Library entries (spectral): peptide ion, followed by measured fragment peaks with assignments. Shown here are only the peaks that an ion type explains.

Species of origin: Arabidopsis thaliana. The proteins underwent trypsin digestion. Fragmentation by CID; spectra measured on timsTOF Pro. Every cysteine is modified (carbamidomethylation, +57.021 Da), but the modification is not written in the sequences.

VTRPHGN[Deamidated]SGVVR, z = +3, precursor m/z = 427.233
(274.189 0.064) y2
(324.686 0.085) b6^2
(357.233 0.074) b3
(407.171 0.182) internal PHGN[Deamidated]
(430.280 0.142) y4
(445.211 0.069) b9-H2O^2
(454.224 0.098) b9^2
(454.278 0.174) b4
(517.312 1.000) y5
(540.290 0.169) y10^2
(544.288 0.078) b11-H2O^2
(581.801 0.069) y11-H2O^2
(582.311 0.057) y11-NH3^2
(591.335 0.132) b5
(615.307 0.065) y6-NH3
(632.345 0.266) y6
(689.366 0.666) y7
(763.387 0.209) b7
(826.423 0.169) y8
(905.470 0.108) y9-H2O
(923.480 0.245) y9
(1061.570 0.267) y10-H2O
(1180.630 0.903) y11
Match confidence: 99%